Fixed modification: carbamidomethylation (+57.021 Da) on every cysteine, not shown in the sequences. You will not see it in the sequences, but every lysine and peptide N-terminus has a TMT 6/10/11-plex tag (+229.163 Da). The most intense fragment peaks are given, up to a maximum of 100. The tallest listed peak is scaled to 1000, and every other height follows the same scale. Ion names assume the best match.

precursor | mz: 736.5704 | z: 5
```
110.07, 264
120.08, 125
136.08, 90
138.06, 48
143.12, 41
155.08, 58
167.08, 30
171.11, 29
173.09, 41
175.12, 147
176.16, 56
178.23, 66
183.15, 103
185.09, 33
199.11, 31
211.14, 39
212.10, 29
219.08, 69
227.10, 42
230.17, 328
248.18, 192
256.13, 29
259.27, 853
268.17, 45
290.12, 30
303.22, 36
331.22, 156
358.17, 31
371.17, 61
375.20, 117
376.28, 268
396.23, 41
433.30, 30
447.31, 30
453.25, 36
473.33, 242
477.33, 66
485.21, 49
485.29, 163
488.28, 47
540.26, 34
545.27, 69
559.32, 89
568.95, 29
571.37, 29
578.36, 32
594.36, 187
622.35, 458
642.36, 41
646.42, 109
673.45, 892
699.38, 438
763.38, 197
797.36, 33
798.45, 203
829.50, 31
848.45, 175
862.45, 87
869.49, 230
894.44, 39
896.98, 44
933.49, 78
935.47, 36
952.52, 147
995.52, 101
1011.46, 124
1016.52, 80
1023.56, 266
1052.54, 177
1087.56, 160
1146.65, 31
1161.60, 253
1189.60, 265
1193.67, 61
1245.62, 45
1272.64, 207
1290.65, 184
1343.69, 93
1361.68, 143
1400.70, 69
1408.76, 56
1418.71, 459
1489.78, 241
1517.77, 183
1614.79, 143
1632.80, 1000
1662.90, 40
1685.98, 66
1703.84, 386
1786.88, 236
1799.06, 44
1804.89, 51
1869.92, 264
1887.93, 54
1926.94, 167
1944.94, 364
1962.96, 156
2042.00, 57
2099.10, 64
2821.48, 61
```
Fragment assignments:
175.12: y1 +R
375.20: y3 +AE
488.28: y4 +I
559.32: y5 +A
763.38: y7 +GM(ox)
862.45: y8 +V
933.49: y9 +A
1245.62: y26++
331.22: b1 +T
485.29: b3 +PG
622.35: b4 +H
848.45: b6 +PE
995.52: b7 +F
1052.54: b8 +G
1189.60: b9 +H
1290.65: b10 +T
1361.68: b11 +A
1418.71: b12 +G
1517.77: b13 +V
1632.80: b14 +D
1703.84: b15 +A
1804.89: b16 +T
1962.96: b18 +TG
358.17: y3-NH3
642.36: y6-CH4SO
699.38: y7-CH4SO
798.45: y8-CH4SO
869.49: y9-CH4SO
1016.52: y10-CH4SO
1087.56: y11-CH4SO
1272.64: b10-H2O
1400.70: b12-H2O
1614.79: b14-H2O
1786.88: b16-H2O
1887.93: b17-H2O
1944.94: b18-H2O
2042.00: b19-H2O
303.22: a1
594.36: a4
1161.60: a9
1489.78: a13
143.12: internal LG-CO
155.08: internal PG
171.11: internal LG
173.09: internal TA
183.15: internal PL-CO
199.11: internal PE-CO
211.14: internal PL
219.08: internal AM(ox)
227.10: internal PE
256.13: internal TGP
268.17: internal GPL
290.12: internal AM(ox)A
396.23: internal PLGQ
453.25: internal PLGQG
110.07: imm. H
120.08: imm. F
230.17: cleaved tag
Likeliest peptide: TPGHPEFGHTAGVDATTGPLGQGIAM(ox)AVGM(ox)AIAER
Assignment confidence: 99%
Modified residues: oxidation on M26 and oxidation on M30
Elemental formula: C155[13C]4H253N44[15N]O51S2
Theoretical neutral mass: 3677.8133 Da
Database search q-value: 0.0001
From protein: Transketolase (tkt, P45694)
Position in protein: 98-132
Taxon: Bacillus subtilis
Neutral mass: 3677.816 Da
Order taken from the database: P2-G3, P5-E6, T17-G18, P19-M26, G29-M30, A33-E34

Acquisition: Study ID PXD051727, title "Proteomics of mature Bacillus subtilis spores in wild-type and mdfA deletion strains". Sampled organism(s): Bacillus subtilis PY79. Digestion enzyme: trypsin. These spectra were measured on Orbitrap Fusion.